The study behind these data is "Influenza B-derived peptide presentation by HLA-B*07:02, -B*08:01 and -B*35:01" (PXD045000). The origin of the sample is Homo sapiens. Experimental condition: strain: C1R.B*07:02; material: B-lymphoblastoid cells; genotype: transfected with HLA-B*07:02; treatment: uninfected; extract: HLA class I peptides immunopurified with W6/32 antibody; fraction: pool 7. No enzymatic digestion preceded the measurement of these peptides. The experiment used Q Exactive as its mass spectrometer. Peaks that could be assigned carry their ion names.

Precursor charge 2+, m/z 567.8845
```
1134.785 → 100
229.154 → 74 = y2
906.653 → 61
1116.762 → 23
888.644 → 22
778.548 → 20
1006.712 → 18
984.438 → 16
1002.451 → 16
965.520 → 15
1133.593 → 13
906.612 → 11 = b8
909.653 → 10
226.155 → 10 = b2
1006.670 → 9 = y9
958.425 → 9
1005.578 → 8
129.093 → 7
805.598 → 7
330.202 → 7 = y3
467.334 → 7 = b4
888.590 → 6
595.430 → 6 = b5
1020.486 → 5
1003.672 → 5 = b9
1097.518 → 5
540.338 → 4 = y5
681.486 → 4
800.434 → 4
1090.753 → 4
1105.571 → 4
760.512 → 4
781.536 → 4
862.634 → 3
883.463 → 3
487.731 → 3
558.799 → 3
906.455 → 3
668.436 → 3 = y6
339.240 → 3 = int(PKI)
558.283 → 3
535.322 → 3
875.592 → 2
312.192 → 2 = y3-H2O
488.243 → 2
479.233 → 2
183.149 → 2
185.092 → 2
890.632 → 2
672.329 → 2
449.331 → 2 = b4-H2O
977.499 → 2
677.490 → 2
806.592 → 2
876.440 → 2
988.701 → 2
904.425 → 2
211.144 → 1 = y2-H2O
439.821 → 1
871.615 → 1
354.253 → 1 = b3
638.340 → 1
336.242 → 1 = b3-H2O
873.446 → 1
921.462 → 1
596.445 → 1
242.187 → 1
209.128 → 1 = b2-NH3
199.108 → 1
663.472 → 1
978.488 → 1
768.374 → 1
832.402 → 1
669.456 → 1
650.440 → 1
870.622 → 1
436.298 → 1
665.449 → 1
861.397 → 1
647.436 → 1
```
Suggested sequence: KPKIKPLTPL
Probability: 0.99
Close rivals: none found
Modified residues: none
Explained intensity: 25%
Bond coverage: 8 of 9
Source protein: Centrosome-associated protein 350 (CEP350, Q5VT06)
Position in protein: 2131-2140
Stretches of unproven order: P6-L7